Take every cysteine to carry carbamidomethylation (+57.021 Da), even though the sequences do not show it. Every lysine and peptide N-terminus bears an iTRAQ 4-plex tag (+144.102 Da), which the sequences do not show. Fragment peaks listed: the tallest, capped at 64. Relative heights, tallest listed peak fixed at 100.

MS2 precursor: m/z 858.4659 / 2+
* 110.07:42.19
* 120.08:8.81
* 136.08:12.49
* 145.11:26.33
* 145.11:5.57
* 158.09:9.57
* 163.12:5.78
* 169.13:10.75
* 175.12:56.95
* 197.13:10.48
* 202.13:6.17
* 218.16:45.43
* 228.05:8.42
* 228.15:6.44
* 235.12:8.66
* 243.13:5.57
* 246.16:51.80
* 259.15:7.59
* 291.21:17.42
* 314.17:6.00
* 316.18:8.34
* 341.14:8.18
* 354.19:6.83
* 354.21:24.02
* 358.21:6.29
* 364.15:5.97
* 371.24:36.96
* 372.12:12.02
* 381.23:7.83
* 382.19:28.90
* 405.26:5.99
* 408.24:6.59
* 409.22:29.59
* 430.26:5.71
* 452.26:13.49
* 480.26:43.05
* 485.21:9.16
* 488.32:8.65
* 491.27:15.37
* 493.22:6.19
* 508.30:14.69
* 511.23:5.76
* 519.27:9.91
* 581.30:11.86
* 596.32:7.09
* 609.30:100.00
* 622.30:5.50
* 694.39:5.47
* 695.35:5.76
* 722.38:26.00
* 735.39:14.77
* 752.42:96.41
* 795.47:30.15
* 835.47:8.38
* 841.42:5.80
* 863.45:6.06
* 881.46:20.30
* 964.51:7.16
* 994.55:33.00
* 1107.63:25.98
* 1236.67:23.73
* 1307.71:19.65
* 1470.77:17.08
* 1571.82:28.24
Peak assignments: 175.12 -> y1 +R, 371.24 -> y3 +PV, 508.30 -> y4 +H, 752.42 -> y6 +PF, 881.46 -> y7 +E, 994.55 -> y8 +L, 1107.63 -> y9 +I, 1236.67 -> y10 +E, 1307.71 -> y11 +A, 1470.77 -> y12 +Y, 246.16 -> b1 +T, 409.22 -> b2 +Y, 480.26 -> b3 +A, 609.30 -> b4 +E, 722.38 -> b5 +I, 835.47 -> b6 +L, 964.51 -> b7 +E, 158.09 -> y1-17, 354.21 -> y3-17, 491.27 -> y4-17, 735.39 -> y6-17, 863.45 -> y7-18, 218.16 -> a1, 381.23 -> a2, 452.26 -> a3, 581.30 -> a4, 694.39 -> a5, 169.13 -> int(PV-28), 197.13 -> int(PV), 235.12 -> int(HP), 243.13 -> int(EI), 314.17 -> int(AEI), 364.15 -> int(YAE), 382.19 -> int(PFH), 511.23 -> int(EPFH), 110.07 -> H immonium, 120.08 -> F immonium, 136.08 -> Y immonium, 145.11 -> whole tag
Top candidate: TYAEILEPFHPVR, 0.99
Molecular formula: C78[13C]3H122N19[15N]O21
Intensity explained: 80%
Bonds covered: 10 of 12
Protein match: NADH dehydrogenase [ubiquinone] 1 subunit C2 (Ndufc2, Q9CQ54)
Residues: 108-120
Taxon: Mus musculus
Precursor neutral mass: 1714.917 Da
Residues whose order the peaks leave open: P8-F9, P11-V12

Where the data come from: The sample analysed here came from Mus musculus. The sample: material: sperm; itraq mix: Cmtm4 knockout and wild type. The proteins had been digested by trypsin. Spectrometer: Q Exactive.